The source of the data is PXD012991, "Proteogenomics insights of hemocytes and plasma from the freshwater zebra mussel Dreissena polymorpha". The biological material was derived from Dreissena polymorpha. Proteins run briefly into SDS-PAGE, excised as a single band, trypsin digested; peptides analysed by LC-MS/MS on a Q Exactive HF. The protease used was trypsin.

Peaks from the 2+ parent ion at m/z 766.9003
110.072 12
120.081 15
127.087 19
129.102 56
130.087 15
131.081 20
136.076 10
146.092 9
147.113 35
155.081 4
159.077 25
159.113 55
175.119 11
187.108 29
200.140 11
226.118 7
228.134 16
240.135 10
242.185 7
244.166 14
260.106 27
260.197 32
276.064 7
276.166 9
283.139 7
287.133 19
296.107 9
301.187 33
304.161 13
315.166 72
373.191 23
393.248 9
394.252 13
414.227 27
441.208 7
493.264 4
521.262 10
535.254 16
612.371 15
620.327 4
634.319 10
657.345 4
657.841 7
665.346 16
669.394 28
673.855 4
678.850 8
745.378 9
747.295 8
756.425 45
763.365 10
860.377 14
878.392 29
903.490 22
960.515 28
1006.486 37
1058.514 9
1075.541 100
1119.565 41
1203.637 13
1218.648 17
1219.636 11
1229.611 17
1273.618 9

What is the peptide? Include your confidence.
SVQVIKDEVC(cam)DLK - confident

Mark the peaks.
mz,ion
129.10,y1-18
130.09,y1-17
147.11,y1
159.11,a2
187.11,b2
242.19,y2-18
260.20,y2
315.17,b3
535.25,y4
634.32,y5
665.35,y11-17^2
673.86,y11^2
763.37,y6
860.38,y7-18
878.39,y7
1006.49,y8
1119.57,y9
1218.65,y10
1273.62,b11

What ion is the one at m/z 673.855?
m/z 673.855 = y11^2; the last 11 residues (QVIKDEVCDLK), charge 2+.

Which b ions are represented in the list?
b2, b3 and b11.

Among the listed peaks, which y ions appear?
y1, y2, y4, y5, y6, y7, y8, y9, y10 and y11.